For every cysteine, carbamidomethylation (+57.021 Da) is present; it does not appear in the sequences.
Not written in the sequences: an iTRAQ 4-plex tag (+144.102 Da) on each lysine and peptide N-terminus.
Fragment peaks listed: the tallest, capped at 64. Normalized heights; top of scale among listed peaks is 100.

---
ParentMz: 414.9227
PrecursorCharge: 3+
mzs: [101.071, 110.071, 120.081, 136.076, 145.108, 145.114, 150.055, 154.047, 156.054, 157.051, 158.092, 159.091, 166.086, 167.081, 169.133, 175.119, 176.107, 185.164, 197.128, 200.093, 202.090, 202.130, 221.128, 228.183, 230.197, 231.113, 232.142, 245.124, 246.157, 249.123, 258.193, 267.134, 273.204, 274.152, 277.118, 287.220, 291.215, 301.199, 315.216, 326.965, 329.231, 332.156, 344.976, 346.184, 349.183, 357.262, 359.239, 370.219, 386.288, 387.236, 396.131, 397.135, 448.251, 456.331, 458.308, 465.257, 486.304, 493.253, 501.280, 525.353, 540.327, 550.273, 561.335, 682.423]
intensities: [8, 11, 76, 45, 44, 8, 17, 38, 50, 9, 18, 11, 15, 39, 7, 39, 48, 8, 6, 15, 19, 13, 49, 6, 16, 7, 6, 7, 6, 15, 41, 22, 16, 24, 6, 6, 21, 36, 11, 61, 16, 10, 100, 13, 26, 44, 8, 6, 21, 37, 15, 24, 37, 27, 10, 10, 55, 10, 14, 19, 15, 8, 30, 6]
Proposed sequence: EIVPVLVSSR (0.99)
Modifications: only the fixed ones
Chemical formula: C53[13C]3H99N14[15N]O16
Error: -0.2 ppm
Matched intensity: 24%
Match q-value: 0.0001
Residues whose order the peaks leave open: P4-V5
Peaks accounted for: 145.108 [whole tag]; 158.092 [y(1)-NH3]; 175.119 [y(1)]; 245.124 [y(2)-NH3]; 246.157 [a(1)]; 274.152 [b(1)]; 332.156 [y(3)-NH3]; 349.183 [y(3)]; 359.239 [a(2)]; 387.236 [b(2)]; 448.251 [y(4)]; 458.308 [a(3)]; 486.304 [b(3)]; 561.335 [y(5)]; 682.423 [b(5)]

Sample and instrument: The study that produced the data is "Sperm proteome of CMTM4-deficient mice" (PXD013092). The biological material was derived from Mus musculus. The sample: material: sperm; itraq mix: Cmtm4 knockout and wild type. The protein sample was treated with trypsin for digestion. Note that the instrument was Q Exactive.